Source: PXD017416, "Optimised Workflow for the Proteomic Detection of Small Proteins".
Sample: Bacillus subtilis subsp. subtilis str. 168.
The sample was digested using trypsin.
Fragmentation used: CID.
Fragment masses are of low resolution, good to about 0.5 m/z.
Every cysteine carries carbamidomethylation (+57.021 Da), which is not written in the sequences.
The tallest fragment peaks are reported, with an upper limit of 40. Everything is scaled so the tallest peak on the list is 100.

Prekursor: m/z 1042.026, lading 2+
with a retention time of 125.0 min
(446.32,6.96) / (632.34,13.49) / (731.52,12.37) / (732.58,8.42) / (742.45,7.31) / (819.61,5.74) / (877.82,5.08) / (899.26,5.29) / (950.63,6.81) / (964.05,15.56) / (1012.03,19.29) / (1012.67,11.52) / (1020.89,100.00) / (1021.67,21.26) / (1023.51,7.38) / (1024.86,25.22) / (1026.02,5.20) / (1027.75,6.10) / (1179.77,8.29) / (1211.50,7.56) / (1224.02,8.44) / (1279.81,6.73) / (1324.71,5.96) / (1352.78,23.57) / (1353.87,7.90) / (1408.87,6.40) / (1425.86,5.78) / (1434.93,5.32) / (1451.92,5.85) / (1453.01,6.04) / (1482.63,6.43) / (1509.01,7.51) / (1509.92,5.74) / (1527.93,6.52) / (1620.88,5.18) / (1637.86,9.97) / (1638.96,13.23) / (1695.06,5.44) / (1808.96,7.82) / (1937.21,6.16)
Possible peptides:
#1 [Carbamyl]-NATVQTFVRYEVGEGIEK - 75%
#2 none of these - 25%
Peak annotations: 1352.78 (b11), 632.34 (y6), 731.52 (y7), 1637.86 (b14), 1224.02 (b10), 1179.77 (y10), 1353.87 (b11 M+1), 1023.51 (y9), 446.32 (y4), 1408.87 (y12-NH3), 1937.21 (b17), 1453.01 (b12 M+1), 1324.71 (a11), 1451.92 (b12), 1425.86 (y12), 1695.06 (b15), 1434.93 (b12-NH3), 1620.88 (b14-NH3), 877.82 (y15 2+)